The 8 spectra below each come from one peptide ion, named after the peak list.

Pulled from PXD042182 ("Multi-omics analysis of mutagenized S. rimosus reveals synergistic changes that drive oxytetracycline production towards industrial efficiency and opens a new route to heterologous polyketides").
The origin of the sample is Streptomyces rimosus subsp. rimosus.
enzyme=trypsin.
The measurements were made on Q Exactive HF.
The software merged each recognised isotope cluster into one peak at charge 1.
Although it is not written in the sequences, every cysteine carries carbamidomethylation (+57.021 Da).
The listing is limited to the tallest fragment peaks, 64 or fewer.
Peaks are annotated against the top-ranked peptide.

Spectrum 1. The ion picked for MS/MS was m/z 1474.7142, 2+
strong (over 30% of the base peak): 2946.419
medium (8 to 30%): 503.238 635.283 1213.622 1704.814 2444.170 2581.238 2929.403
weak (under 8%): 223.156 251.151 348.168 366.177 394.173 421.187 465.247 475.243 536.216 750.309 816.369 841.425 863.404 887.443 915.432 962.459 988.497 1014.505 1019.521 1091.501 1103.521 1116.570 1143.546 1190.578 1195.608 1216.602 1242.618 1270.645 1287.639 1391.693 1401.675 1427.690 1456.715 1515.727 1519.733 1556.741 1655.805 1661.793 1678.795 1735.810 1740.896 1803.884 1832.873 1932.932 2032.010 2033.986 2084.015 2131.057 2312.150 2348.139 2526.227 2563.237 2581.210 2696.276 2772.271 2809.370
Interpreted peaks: 465.247 (y4) | 1019.521 (y10) | 1116.570 (y11) | 1213.622 (y12) | 1270.645 (y13) | 1661.793 (y16) | 841.425 (b8) | 988.497 (b9) | 1103.521 (b10) | 1216.602 (b11) | 1287.639 (b12) | 1401.675 (b13) | 1515.727 (b14) | 1678.795 (b15) | 1735.810 (b16) | 1832.873 (b17) | 2084.015 (b20) | 1195.608 (y12-18) | 2581.210 (b25-17)
Rank 1: AFDLGVTHFDLANNYGPPPGSAELNFGK
P(correct): 90%
Species: Streptomyces rimosus
Observed mass: 2947.414 Da

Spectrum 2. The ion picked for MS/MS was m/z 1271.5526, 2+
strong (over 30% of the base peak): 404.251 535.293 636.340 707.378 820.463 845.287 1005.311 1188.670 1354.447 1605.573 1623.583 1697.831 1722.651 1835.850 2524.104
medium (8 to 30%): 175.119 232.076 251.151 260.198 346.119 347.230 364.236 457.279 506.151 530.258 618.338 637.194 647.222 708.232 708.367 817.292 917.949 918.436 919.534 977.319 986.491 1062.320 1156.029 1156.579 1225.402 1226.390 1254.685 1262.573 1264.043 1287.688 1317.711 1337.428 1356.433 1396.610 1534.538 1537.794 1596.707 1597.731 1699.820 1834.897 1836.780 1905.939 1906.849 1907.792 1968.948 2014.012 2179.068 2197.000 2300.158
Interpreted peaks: 260.198 (y2) | 347.230 (y3) | 404.251 (y4) | 535.293 (y5) | 636.340 (y6) | 707.378 (y7) | 820.463 (y8) | 919.534 (y9) | 1188.670 (y12) | 1317.711 (y13) | 1537.794 (y15) | 1697.831 (y16) | 1834.897 (y17) | 917.949 (y17^2) | 1905.939 (y18) | 2197.000 (y20) | 1156.029 (y21^2) | 232.076 (b2) | 346.119 (b3) | 506.151 (b4) | 637.194 (b5) | 708.232 (b6) | 845.287 (b7) | 1005.311 (b8) | 1225.402 (b10) | 1354.447 (b11) | 1623.583 (b14) | 1722.651 (b15) | 1337.428 (b11-17) | 1534.538 (b13-18) | 1605.573 (b14-18) | 817.292 (a7) | 977.319 (a8)
Rank 1: CANCMAHCGYEPTAVLATMGSLK
P(correct): 99%
Species: Streptomyces rimosus
Observed mass: 2541.091 Da

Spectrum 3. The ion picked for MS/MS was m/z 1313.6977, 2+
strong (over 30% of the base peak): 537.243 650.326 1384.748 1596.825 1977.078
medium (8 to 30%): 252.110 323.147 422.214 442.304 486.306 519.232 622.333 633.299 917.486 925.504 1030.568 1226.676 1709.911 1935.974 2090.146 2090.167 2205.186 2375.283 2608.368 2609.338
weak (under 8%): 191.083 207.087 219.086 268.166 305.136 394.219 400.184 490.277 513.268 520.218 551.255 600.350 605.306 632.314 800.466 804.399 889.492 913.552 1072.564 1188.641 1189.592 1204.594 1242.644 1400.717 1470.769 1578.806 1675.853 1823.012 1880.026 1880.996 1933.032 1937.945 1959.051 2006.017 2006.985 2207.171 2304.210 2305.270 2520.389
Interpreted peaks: 486.306 (y4) | 600.350 (y5) | 800.466 (y7) | 913.552 (y8) | 1226.676 (y11) | 1384.748 (y13) | 1596.825 (y15) | 1709.911 (y16) | 1823.012 (y17) | 1880.026 (y18) | 1977.078 (y19) | 2090.146 (y20) | 2205.186 (y21) | 2375.283 (y23) | 252.110 (b2) | 323.147 (b3) | 422.214 (b4) | 537.243 (b5) | 650.326 (b6) | 804.399 (b8) | 917.486 (b9) | 1030.568 (b10) | 1242.644 (b12) | 1400.717 (b14) | 1578.806 (y15-18) | 1959.051 (y19-18) | 305.136 (b3-18) | 519.232 (b5-18) | 520.218 (b5-17) | 632.314 (b6-18) | 633.299 (b6-17) | 394.219 (a4) | 622.333 (a6) | 889.492 (a9) | 268.166 (internal-IPG) | 400.184 (internal-NAVD)
Rank 1: HNAVDIPGLLPDGTPSELTVNPTLR
P(correct): 99%
Species: Streptomyces rimosus
Observed mass: 2625.381 Da

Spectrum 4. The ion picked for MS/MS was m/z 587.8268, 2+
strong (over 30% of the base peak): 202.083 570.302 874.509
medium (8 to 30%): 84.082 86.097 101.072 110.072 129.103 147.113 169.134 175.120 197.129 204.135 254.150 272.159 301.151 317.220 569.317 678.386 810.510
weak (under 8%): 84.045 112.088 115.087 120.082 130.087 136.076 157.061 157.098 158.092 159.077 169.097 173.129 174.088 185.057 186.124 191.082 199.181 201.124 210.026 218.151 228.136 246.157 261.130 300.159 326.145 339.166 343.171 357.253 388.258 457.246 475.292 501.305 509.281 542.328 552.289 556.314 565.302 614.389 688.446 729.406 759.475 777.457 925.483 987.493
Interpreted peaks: 147.113 (y1) | 218.151 (y2) | 565.302 (y5) | 678.386 (y6) | 777.457 (y7) | 874.509 (y8) | 202.083 (b2) | 301.151 (b3) | 129.103 (y1-18) | 130.087 (y1-17) | 201.124 (y2-17) | 501.305 (y5-64) | 614.389 (y6-64) | 810.510 (y8-64) | 185.057 (b2-17) | 174.088 (a2) | 169.134 (internal-VP-28) | 197.129 (internal-VP) | 254.150 (internal-VTA-18) | 272.159 (internal-VTA) | 457.246 (internal-PVIM(ox)) | 556.314 (internal-PVIM(ox)V) | 84.082 (imm(K-17)) | 86.097 (imm(L/I))
Rank 1: SNVPVIM(ox)VTAK
P(correct): 98%
Species: Streptomyces rimosus
Observed mass: 1173.639 Da

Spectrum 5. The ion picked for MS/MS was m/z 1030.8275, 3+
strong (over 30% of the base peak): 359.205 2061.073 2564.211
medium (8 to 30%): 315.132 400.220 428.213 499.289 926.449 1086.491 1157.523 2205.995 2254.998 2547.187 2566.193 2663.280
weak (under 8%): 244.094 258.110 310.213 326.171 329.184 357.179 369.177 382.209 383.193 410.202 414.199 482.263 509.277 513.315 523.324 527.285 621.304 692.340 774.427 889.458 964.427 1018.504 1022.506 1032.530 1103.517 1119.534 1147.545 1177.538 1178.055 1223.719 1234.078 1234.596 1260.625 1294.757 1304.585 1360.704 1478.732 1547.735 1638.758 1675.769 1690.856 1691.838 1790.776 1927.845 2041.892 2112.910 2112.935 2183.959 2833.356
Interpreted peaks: 359.205 (y3) | 621.304 (y5) | 692.340 (y6) | 926.449 (y8) | 1086.491 (y9) | 1157.523 (y10) | 1304.585 (y11) | 1675.769 (y14) | 1790.776 (y15) | 1927.845 (y16) | 964.427 (y16^2) | 2041.892 (y17) | 2112.910 (y18) | 2183.959 (y19) | 2254.998 (y20) | 1177.538 (y21^2) | 1234.078 (y22^2) | 2564.211 (y23) | 2663.280 (y24) | 2833.356 (y26) | 258.110 (b3) | 315.132 (b4) | 428.213 (b5) | 527.285 (b6) | 2547.187 (y23-17) | 410.202 (b5-18) | 509.277 (b6-18) | 400.220 (a5) | 499.289 (a6) | 244.094 (internal-GEG) | 310.213 (internal-IVP) | 357.179 (internal-GEGI) | 523.324 (internal-PLVAAA)
Rank 1: AGEGIVPLVAAANHDEELFACPHAFDPSR
P(correct): 99%
Species: Streptomyces rimosus
Observed mass: 3089.461 Da

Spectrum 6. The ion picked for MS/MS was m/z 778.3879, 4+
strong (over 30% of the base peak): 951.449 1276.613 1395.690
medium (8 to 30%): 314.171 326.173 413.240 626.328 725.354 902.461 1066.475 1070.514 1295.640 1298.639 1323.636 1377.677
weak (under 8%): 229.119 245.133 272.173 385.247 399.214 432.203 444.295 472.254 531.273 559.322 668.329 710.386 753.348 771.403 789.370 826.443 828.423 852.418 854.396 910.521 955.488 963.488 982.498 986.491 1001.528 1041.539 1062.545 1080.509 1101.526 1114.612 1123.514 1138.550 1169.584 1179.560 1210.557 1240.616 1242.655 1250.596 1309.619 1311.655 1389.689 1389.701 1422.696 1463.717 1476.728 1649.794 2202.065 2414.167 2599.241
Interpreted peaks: 272.173 (y2) | 432.203 (y3) | 531.273 (y4) | 668.329 (y5) | 725.354 (y6) | 854.396 (y7) | 951.449 (y8) | 1066.475 (y9) | 1179.560 (y10) | 1276.613 (y11) | 1389.689 (y12) | 1476.728 (y13) | 2414.167 (y21) | 2599.241 (y23) | 1463.717 (y26^2) | 314.171 (b3) | 413.240 (b4) | 910.521 (b9) | 852.418 (b16-18^2) | 385.247 (a4) | 229.119 (internal-EV) | 326.173 (internal-PLD) | 399.214 (internal-NAGR)
Rank 1: ALEVVNAGRPPCPLCSLPLDPEGHVCPR
P(correct): 99%
Species: Streptomyces rimosus
Observed mass: 3109.522 Da

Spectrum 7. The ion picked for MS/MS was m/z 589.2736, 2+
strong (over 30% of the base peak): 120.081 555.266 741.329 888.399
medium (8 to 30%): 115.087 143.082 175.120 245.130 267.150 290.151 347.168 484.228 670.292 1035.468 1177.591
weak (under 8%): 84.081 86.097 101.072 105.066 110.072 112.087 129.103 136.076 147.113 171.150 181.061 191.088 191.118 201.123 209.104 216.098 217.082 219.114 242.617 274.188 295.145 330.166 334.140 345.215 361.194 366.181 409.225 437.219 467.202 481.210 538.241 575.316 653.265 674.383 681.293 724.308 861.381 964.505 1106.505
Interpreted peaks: 175.120 (y1) | 347.168 (y3) | 484.228 (y4) | 555.266 (y5) | 670.292 (y6) | 741.329 (y7) | 1035.468 (y9) | 1106.505 (y10) | 143.082 (b2) | 290.151 (b3) | 437.219 (b4) | 888.399 (b9) | 467.202 (y4-17) | 538.241 (y5-17) | 653.265 (y6-17) | 724.308 (y7-17) | 115.087 (a2) | 409.225 (a4) | 191.118 (internal-AF-28) | 209.104 (internal-AH) | 219.114 (internal-AF) | 267.150 (internal-FF-28) | 295.145 (internal-FF) | 334.140 (internal-FAD) | 366.181 (internal-AFF) | 481.210 (internal-FFAD) | 110.072 (imm(H)) | 112.087 (imm(R-17)) | 120.081 (imm(F))
Rank 1: AAFFADAHGDR
P(correct): 99%
Species: Streptomyces rimosus
Observed mass: 1176.533 Da

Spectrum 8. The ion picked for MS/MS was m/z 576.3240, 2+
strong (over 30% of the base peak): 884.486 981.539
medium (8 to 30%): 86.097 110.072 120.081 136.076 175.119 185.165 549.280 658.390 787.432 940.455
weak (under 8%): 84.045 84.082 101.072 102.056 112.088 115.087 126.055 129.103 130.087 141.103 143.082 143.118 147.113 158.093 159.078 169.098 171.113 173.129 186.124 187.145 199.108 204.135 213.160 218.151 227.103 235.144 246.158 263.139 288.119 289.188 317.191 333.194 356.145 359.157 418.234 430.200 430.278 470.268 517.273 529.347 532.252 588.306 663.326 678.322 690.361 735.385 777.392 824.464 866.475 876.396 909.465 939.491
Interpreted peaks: 175.119 (y1) | 246.158 (y2) | 317.191 (y3) | 430.278 (y4) | 529.347 (y5) | 658.390 (y6) | 787.432 (y7) | 884.486 (y8) | 981.539 (y9) | 171.113 (b2) | 158.093 (y1-17) | 866.475 (y8-18) | 143.118 (a2) | 115.087 (internal-AA-28) | 141.103 (internal-AP-28) | 143.082 (internal-AA) | 169.098 (internal-AP) | 185.165 (internal-VL-28) | 199.108 (internal-PE-28) | 213.160 (internal-VL) | 227.103 (internal-PE) | 356.145 (internal-PEE) | 84.045 (imm(E-18)) | 86.097 (imm(L/I)) | 102.056 (imm(E)) | 112.088 (imm(R-17))
Rank 1: VAPPEEVLAAR
P(correct): 99%
Species: Streptomyces rimosus
Observed mass: 1150.633 Da